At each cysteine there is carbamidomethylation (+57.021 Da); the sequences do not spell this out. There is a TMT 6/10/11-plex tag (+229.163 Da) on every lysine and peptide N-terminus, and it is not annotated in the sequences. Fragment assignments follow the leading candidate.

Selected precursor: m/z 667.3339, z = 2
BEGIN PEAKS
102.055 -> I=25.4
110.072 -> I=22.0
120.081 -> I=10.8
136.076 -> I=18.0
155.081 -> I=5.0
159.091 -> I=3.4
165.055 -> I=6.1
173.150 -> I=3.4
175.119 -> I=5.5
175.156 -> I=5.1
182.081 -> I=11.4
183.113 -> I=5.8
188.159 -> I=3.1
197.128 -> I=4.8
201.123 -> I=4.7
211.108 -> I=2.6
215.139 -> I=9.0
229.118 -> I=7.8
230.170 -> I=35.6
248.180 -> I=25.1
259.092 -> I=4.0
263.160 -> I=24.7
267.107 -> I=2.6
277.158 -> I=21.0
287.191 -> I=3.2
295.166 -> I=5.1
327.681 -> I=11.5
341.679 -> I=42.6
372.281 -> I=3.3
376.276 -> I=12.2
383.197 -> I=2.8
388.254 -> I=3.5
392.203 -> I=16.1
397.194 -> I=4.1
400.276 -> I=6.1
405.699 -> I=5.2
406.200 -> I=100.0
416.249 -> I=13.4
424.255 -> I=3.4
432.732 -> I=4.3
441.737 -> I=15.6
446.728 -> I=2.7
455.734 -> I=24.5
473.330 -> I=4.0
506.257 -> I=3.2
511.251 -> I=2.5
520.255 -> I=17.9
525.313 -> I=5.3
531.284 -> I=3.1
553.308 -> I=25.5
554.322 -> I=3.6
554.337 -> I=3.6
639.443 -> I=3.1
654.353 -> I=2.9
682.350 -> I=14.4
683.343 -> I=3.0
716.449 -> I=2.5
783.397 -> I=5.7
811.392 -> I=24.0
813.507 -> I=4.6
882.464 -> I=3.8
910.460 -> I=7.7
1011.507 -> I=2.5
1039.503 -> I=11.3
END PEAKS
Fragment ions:
mz,ion
182.081,y1 +Y
295.166,y2 +I
416.249,b1 +W
553.308,b2 +H
682.350,b3 +E
811.392,b4 +E
406.200,b4^2
910.460,b5 +V
455.734,b5^2
1039.503,b6 +E
520.255,b6^2
397.194,b4-18^2
446.728,b5-18^2
511.251,b6-18^2
388.254,a1
525.313,a2
654.353,a3
783.397,a4
882.464,a5
1011.507,a6
201.123,int EV-28
211.108,int EV-18
229.118,int EV
259.092,int EE
267.107,int HE
102.055,imm E
110.072,imm H
136.076,imm Y
159.091,imm W
230.170,cleaved tag
Suggested sequence: WHEEVEIY
Confidence in the match: very high, 99%
Runners-up: n/a
Elemental formula: C60[13C]4H89N12[15N]O18 | Theoretical neutral mass: 1332.6553 Da | Precursor mass error: -1.5 ppm | Explained intensity: 59% | Cleavages seen: 7 of 7 | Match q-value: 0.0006 | Order not fixed by the main ion series: none

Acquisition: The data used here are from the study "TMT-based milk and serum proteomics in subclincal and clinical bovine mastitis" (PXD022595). Sample organism: Bos taurus. Conditions of this sample: material: serum. Proteolysis: trypsin. Acquired on Q Exactive.